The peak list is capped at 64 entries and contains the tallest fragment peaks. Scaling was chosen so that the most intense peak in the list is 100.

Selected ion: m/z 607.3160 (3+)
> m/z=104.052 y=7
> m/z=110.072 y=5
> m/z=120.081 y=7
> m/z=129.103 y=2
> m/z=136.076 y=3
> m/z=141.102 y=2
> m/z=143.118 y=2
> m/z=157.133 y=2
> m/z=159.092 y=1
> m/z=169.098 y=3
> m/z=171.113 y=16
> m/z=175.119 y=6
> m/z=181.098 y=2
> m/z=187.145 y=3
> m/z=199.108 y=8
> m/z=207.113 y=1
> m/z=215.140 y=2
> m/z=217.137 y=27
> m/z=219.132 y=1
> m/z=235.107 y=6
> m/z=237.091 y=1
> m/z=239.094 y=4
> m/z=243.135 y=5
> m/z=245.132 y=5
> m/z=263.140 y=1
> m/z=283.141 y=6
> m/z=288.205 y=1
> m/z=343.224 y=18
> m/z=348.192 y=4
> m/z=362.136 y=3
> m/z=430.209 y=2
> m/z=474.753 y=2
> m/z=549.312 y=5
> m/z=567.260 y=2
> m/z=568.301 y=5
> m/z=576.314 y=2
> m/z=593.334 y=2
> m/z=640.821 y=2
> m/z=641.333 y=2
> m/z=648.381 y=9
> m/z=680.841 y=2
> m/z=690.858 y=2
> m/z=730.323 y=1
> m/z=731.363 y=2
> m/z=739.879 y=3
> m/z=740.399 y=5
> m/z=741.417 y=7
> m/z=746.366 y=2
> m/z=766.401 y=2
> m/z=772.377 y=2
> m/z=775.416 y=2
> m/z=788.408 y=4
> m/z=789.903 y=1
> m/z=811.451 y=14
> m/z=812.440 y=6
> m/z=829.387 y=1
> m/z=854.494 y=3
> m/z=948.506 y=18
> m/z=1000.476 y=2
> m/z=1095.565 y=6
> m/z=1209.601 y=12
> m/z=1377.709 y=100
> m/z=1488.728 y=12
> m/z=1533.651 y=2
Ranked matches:
1. MLPTPANFHYVFNLR (prob. 99%)
Mods: none
Theoretical neutral mass: 1818.9239 Da
Precursor mass error: +1.2 ppm
Intensity explained: 71%
Bond coverage: 12 of 14
Protein's organism: Drosophila melanogaster
Neutral mass: 1818.926 Da
Order not fixed by the main ion series: M1-L2, F12-N13
Annotated peaks:
- 175.119: y1
- 288.205: y2
- 549.312: y4
- 648.381: y5
- 811.451: y6
- 948.506: y7
- 474.753: y7^2
- 1095.565: y8
- 1209.601: y9
- 640.821: y10^2
- 1377.709: y11
- 739.879: y12^2
- 788.408: y13^2
- 245.132: b2
- 680.841: y11-NH3^2
- 731.363: y12-NH3^2
- 217.137: a2
- 141.102: int PA-CO
- 169.098: int PA
- 171.113: int PT-CO
- 181.098: int PT-H2O
- 199.108: int PT
- 263.140: int YV
- 283.141: int PAN
- 430.209: int PANF
- 104.052: M immonium
- 110.072: H immonium
- 120.081: F immonium
- 136.076: Y immonium

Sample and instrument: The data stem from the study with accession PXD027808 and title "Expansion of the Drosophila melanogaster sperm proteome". This one is from Drosophila melanogaster. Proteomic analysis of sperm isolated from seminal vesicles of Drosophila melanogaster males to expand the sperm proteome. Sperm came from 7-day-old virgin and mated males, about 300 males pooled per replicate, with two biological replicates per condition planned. The proteins underwent trypsin digestion. The mass spectrometer was Q Exactive.